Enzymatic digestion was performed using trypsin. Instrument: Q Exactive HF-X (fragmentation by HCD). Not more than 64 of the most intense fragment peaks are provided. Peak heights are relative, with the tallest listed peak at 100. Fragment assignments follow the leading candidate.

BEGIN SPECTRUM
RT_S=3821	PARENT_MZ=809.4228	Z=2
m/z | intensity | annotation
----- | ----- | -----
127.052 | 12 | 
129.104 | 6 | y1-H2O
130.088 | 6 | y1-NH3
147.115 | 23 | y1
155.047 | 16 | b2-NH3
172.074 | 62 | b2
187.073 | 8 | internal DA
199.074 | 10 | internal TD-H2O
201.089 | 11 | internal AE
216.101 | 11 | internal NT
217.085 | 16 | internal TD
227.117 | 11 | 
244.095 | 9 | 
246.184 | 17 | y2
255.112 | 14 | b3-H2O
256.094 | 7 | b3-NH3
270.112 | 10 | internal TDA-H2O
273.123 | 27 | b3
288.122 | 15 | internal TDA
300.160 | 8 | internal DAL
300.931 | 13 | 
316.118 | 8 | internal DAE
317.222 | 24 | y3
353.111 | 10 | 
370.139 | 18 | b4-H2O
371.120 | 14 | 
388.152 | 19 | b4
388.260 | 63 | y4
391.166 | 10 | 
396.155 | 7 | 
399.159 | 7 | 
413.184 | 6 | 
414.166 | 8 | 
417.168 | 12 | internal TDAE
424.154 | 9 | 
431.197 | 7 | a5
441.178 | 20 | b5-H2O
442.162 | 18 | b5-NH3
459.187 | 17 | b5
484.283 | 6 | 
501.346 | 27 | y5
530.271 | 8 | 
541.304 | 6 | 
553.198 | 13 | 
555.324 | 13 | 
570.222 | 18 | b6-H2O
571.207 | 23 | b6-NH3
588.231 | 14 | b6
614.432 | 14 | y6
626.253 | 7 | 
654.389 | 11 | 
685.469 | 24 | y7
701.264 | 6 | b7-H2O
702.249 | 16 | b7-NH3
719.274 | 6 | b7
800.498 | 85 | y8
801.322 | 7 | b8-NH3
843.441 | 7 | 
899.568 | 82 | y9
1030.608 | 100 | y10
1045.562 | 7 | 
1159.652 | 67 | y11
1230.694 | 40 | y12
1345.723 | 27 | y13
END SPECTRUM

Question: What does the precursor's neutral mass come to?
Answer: Subtract 1.00728 from the m/z and multiply the result by 2: 1616.831 Da.

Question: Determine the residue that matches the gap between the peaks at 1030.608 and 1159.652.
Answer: Measured gap 129.044 versus residue mass 129.043: a match to glutamate (E).

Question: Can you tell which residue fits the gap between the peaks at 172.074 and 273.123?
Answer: The match is threonine (T): gap 101.049, residue mass 101.048.

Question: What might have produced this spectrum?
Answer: GNTDAEMVDALIAAVK
Match confidence: 99%

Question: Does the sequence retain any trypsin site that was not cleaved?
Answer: Zero.

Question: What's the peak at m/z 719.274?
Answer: The ion b7 accounts for m/z 719.274: the first 7 residues (GNTDAEM), charge 1+.

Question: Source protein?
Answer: Aldehyde-alcohol dehydrogenase (adhE, A0AB35G039, Leuconostoc gelidum), residues 826 to 841.